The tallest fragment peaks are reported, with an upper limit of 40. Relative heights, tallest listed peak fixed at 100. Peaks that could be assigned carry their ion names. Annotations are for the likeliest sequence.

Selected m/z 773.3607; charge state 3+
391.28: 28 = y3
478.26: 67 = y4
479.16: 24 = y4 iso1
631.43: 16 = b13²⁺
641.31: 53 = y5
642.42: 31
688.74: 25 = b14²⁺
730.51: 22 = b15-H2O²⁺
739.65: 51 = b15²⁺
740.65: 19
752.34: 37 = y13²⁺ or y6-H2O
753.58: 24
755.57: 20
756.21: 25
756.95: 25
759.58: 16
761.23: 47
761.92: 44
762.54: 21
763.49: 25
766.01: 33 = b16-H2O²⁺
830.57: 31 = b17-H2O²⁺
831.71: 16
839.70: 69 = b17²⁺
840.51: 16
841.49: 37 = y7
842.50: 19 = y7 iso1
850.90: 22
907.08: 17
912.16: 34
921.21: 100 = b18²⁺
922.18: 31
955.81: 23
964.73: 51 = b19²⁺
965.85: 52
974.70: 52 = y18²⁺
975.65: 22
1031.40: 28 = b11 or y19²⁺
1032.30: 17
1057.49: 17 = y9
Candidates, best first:
  GSLLDDSAGKSTEDTAEYSPFK, fairly confident, 90%
Error: +0.2 ppm
Cleavages seen: 7 of 21
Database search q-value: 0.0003
From protein: Androgen receptor (AR, P10275)
Protein positions: 292-313
Neutral mass: 2317.060 Da
Order not shown by the fragments: G1-L4, D5-E13, A16-E17, P20-K22

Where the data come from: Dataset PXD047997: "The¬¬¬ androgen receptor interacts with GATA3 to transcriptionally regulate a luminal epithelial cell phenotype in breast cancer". Origin (species): Homo sapiens. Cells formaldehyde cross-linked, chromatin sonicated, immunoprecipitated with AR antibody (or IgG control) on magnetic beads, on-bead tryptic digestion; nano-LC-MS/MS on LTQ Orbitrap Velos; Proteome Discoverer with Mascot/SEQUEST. Experimental condition: material: breast cancer cell line chromatin; extract: chromatin immunoprecipitation (RIME). Proteins were proteolysed with trypsin. The peptide ions were fragmented by CID; the mass spectrometer was LTQ Orbitrap Velos. Fragment tolerance: 0.5 m/z.